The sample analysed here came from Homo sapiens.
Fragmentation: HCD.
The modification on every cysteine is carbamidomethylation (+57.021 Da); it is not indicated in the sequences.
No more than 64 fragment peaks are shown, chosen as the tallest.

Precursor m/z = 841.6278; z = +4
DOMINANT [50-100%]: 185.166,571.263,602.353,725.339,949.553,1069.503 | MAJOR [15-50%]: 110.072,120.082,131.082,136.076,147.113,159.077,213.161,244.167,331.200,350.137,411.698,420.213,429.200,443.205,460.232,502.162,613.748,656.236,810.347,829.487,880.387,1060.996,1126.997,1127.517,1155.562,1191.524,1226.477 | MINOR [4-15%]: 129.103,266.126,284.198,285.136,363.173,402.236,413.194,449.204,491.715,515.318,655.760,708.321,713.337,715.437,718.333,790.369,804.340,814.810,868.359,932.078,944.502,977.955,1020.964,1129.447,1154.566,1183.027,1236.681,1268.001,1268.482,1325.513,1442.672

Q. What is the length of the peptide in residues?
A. It contains 30 residues.

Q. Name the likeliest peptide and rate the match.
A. SAFHQPGPCEDPSCLTHGDYYDNLSLASPK
Confidence in the match: high, 99%

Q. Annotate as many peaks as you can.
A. 110.072 (imm H); 120.082 (imm F); 129.103 (y1-H2O); 131.082 (a2); 136.076 (imm Y); 147.113 (y1); 159.077 (b2); 244.167 (y2); 266.126 (internal HQ); 285.136 (internal FH); 331.200 (y3); 363.173 (b7++); 402.236 (y4); 411.698 (b8++); 413.194 (internal FHQ); 443.205 (b4); 491.715 (b9++); 502.162 (internal PCED); 515.318 (y5); 571.263 (b5); 602.353 (y6); 613.748 (b11++); 656.236 (internal PGPCED); 708.321 (b7-NH3); 713.337 (y19+++); 715.437 (y7); 725.339 (b7); 790.369 (y14++); 829.487 (y8); 880.387 (y23+++); 944.502 (y9); 1020.964 (y18++); 1060.996 (y19-NH3++); 1069.503 (y19++); 1126.997 (y20++); 1183.027 (y21-NH3++); 1191.524 (y21++); 1226.477 (b11); 1268.001 (b22++); 1442.672 (y13)

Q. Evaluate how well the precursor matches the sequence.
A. Error +6.3 ppm vs. calculated m/z 841.6225.

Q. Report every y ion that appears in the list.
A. y1, y2, y3, y4, y5, y6, y7, y8, y9, y13, y14, y18, y19, y20, y21 and y23.

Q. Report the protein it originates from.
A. LIM domain-containing protein 1 (LIMD1, Q9UGP4), residues 160 to 189.

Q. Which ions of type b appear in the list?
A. b2, b4, b5, b7, b8, b9, b11 and b22.